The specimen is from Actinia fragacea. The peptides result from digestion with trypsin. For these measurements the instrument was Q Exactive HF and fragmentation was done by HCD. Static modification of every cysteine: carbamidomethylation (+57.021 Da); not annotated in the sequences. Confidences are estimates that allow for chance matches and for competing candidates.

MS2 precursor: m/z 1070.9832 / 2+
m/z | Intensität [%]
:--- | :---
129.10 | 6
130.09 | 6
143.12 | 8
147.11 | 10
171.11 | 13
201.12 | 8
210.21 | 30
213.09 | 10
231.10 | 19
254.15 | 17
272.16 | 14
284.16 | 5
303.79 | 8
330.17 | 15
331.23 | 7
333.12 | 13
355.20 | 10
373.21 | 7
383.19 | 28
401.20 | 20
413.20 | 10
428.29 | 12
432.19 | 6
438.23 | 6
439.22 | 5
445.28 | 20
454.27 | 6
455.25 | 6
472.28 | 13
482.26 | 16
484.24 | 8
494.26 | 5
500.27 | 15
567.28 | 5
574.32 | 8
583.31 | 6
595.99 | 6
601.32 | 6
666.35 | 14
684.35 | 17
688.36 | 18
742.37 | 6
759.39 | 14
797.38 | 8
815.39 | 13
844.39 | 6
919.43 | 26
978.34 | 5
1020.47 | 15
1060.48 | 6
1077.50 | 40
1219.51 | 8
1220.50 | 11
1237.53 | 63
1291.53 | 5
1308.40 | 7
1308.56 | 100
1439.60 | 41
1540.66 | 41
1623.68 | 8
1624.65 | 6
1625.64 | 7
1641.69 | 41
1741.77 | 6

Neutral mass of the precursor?
2139.952 Da, found by subtracting 1.00728 from the m/z and multiplying the difference by 2.

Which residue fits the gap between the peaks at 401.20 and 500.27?
The observed gap, 99.07, agrees with the residue mass of valine (V), 99.07.

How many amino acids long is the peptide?
The peptide is 20 residues long.

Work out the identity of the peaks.
  147.11 y1+ +K
  331.23 y3+ +AL
  445.28 y4+ +N
  574.32 y5+ +E
  688.36 y6+ +N
  759.39 y7+ +A
  919.43 y8+ +C
  1020.47 y9+ +T
  1077.50 y10+ +G
  1237.53 y11+ +C
  1308.56 y12+ +A
  1439.60 y13+ +M
  1540.66 y14+ +T
  1641.69 y15+ +T
  171.11 b2+ +GL
  272.16 b3+ +T
  401.20 b4+ +E
  500.27 b5+ +V
  601.32 b6+ +T
  129.10 y1-H2O+
  130.09 y1-NH3+
  742.37 y7-NH3+
  1060.48 y10-NH3+
  1219.51 y11-H2O+
  1220.50 y11-NH3+
  1291.53 y12-NH3+
  1623.68 y15-H2O+
  1624.65 y15-NH3+
  254.15 b3-H2O+
  383.19 b4-H2O+
  482.26 b5-H2O+
  583.31 b6-H2O+
  684.35 b7-H2O+
  815.39 b8-H2O+
  143.12 a2+
  373.21 a4+
  472.28 a5+
  201.12 internal VT
  213.09 internal TE-H2O
  231.10 internal TE
  330.17 internal TEV
  333.12 internal TCA

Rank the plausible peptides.
GLTEVTTMACGTCANENALK - probable, 90%